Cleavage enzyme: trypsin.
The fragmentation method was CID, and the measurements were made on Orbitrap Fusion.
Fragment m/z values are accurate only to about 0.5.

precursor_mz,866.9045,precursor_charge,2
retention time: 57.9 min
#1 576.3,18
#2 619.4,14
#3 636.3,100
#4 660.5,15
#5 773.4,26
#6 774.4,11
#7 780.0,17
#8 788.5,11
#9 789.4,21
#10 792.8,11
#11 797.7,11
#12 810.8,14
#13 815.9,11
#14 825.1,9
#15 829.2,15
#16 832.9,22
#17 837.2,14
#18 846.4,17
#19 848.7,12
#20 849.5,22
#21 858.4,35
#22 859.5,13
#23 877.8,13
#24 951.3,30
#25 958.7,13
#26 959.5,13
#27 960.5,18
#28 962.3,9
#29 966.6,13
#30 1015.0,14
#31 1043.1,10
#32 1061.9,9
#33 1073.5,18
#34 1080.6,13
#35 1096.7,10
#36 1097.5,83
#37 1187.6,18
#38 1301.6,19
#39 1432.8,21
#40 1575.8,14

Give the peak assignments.
mz,ion
636.3,y5
773.4,y6 +H
959.5,y7 +W
1073.5,y8 +N
1187.6,y9 +N
1301.6,y10 +N
1432.8,y11 +M
660.5,b4
774.4,b5 +N
960.5,b6 +W
1097.5,b7 +H
780.0,b11(2+)
1080.6,b7-NH3

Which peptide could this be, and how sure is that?
1) [+229.1629]-AMNNNWHPGC[+57.0215]FR (99%)

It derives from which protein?
LIM and senescent cell antigen-like-containing domain protein 2 (LIMS2, Q7Z4I7), residues 90 to 101.

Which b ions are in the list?
b4, b5, b6, b7 and b11.